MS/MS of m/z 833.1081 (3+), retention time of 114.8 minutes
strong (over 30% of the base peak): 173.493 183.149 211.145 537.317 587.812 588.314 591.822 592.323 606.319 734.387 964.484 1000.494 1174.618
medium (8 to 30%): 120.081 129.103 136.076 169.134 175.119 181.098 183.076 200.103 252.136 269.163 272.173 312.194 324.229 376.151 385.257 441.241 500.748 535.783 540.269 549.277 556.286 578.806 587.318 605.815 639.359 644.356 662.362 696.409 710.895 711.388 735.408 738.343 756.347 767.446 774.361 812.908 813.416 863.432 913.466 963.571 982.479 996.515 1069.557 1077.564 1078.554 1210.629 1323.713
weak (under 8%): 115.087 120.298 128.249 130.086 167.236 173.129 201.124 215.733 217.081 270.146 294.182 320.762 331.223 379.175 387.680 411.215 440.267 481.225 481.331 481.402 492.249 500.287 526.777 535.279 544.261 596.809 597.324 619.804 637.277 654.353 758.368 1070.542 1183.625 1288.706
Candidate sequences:
1. VTGNFK[+58.0055]HASPILPITEFSDIPR - medium, 65%
Labelled peaks: 1174.618 [y10] | 964.484 [y8] | 183.149 [PI-CO internal] | 588.314 [y10 2+ M+1] | 587.812 [y10 2+] | 606.319 [b11 2+ M+1] | 1000.494 [b9] | 211.145 [PI internal] | 734.387 [y6] | 549.277 [b10 2+] | 385.257 [y3] | 863.432 [y7] | 605.815 [b11 2+] | 1323.713 [b12] | 1077.564 [y9] | 272.173 [y2] | 1210.629 [b11] | 587.318 [y5] | 540.269 [b10-H2O 2+] | 662.362 [b12 2+] | 913.466 [b8] | 500.748 [b9 2+] | 175.119 [y1] | 710.895 [b13 2+] | 982.479 [b9-H2O] | 312.194 [PIT internal] | 120.081 [immonium F] | 644.356 [y11 2+] | 578.806 [y10-H2O 2+] | 324.229 [PIL internal] | 500.287 [y4] | 294.182 [PIT-H2O internal] | 201.124 [b2] | 596.809 [b11-H2O 2+] | 173.129 [a2]

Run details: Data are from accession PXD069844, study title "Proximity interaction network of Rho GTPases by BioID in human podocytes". This one is from Homo sapiens. Conditions of this sample: material: immortalized podocytes, streptavidin pulldown; treatment: BioID bait Cdc42; genotype: wild type. Enzymatic digestion was performed using trypsin. The mass spectrometer was Orbitrap Fusion.